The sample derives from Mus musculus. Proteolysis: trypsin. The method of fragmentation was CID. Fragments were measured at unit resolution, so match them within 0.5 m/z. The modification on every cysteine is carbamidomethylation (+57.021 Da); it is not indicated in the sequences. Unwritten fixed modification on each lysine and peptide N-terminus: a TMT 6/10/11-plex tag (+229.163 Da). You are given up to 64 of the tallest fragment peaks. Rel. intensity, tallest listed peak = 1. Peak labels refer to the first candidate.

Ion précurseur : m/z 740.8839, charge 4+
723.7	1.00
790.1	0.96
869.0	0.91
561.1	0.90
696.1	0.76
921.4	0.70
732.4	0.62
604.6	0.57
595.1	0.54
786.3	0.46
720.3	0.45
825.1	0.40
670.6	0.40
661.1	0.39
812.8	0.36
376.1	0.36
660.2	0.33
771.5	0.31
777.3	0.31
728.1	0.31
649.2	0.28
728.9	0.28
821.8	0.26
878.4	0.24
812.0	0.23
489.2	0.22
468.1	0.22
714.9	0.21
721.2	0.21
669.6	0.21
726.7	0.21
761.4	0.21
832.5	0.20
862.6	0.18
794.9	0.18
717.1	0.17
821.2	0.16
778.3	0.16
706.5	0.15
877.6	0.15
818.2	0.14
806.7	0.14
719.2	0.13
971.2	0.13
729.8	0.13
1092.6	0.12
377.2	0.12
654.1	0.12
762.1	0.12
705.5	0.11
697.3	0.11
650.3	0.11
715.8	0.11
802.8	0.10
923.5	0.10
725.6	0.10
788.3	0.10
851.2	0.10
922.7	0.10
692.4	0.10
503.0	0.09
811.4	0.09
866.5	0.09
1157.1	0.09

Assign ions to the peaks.
m/z 376.1: y1
m/z 377.2: y1 M+1
m/z 489.2: y2
m/z 561.1: y7 2+
m/z 696.1: b11 2+
m/z 786.3: y11 2+
m/z 812.0: b13 2+
m/z 821.8: y12 2+
m/z 877.6: b14 2+
m/z 878.4: y13 2+
m/z 921.4: b15 2+
m/z 971.2: y15 2+
m/z 1157.1: b19 2+

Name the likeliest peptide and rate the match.
CFAADIISVLAMTMSGERECLK, probability 0.99

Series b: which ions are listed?
b11, b13, b14, b15 and b19.

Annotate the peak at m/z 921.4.
The ion b15 2+ gives the peak at m/z 921.4; it corresponds to the first 15 residues (CFAADIISVLAMTMS), charge 2+.

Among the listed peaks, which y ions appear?
y1, y2, y7, y11, y12, y13 and y15.

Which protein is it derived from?
26S proteasome non-ATPase regulatory subunit 2 (Psmd2, Q8VDM4), residues 120 to 141.